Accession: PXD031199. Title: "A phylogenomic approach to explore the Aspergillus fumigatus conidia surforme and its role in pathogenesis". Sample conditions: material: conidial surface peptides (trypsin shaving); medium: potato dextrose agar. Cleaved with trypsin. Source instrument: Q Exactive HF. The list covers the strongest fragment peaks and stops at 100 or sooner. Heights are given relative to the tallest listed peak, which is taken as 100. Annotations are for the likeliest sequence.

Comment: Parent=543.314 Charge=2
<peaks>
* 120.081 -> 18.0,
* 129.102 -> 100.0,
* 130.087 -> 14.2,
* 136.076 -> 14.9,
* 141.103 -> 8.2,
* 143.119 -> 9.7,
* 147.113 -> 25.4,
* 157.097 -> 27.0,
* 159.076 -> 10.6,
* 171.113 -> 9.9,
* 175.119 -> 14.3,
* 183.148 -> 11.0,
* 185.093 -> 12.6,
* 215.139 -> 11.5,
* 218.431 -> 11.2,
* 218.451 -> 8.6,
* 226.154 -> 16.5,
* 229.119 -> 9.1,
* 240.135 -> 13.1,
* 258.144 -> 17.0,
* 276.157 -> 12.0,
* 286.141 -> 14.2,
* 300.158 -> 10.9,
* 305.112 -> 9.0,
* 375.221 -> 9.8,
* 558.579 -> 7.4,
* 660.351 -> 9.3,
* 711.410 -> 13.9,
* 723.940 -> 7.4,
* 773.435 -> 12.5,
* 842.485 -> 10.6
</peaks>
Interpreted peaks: 129.102 -> y(1)-H2O, 130.087 -> y(1)-NH3, 147.113 -> y(1), 226.154 -> b(2), 258.144 -> y(2)-H2O, 276.157 -> y(2), 375.221 -> y(3), 711.410 -> b(7), 773.435 -> y(7)
Rank 1: KPSVVAEVEK
Posterior probability: 99%
Calculated monoisotopic mass: 1084.6128 Da
Intensity explained: 46%
Cleavages seen: 5 of 9
Source protein: Protamine P1 (AFUA_6G10400, Q4WMC4)
Location: 355-364
Residues whose order the peaks leave open: K1-P2, V4-E7